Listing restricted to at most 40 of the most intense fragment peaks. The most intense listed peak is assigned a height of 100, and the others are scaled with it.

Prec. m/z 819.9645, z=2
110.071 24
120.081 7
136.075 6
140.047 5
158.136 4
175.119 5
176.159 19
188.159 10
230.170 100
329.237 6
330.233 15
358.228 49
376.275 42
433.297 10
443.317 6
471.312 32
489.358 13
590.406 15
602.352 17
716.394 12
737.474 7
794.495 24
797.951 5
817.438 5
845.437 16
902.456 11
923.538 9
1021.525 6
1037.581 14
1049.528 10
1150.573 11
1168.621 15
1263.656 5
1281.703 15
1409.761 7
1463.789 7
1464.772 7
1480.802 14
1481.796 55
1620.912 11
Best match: (tmt)-QLMNEGFTLK(tmt)
Match probability: 0.90
Modifications: a TMT 6/10/11-plex tag on the N-terminus and a TMT 6/10/11-plex tag on K10
Formula: C68[13C]8H125N15[15N]2O20S
Theoretical neutral mass: 1637.9217 Da
Backbone bonds with an ion: 9 of 9
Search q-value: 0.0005
Neutral mass: 1637.914 Da
Ion assignments:
110.071 24 ?
120.081 7 F immonium
136.075 6 ?
140.047 5 ?
158.136 4 ?
175.119 5 ?
176.159 19 ?
188.159 10 ?
230.170 100 whole tag
329.237 6 ?
330.233 15 a1
358.228 49 b1
376.275 42 y1
433.297 10 ?
443.317 6 a2
471.312 32 b2
489.358 13 y2
590.406 15 y3
602.352 17 b3
716.394 12 b4
737.474 7 y4
794.495 24 y5
797.951 5 ?
817.438 5 a5
845.437 16 b5
902.456 11 b6
923.538 9 y6
1021.525 6 a7
1037.581 14 y7
1049.528 10 b7
1150.573 11 b8
1168.621 15 y8
1263.656 5 b9
1281.703 15 y9
1409.761 7 ?
1463.789 7 ?
1464.772 7 ?
1480.802 14 ?
1481.796 55 ?
1620.912 11 ?

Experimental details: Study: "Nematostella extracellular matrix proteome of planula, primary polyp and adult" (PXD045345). Taxonomy: Nematostella vectensis. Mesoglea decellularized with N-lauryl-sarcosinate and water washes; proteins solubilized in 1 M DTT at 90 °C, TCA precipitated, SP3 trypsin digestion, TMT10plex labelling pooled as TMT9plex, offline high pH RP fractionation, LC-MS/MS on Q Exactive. Protein cleavage by trypsin. The instrument was Q Exactive.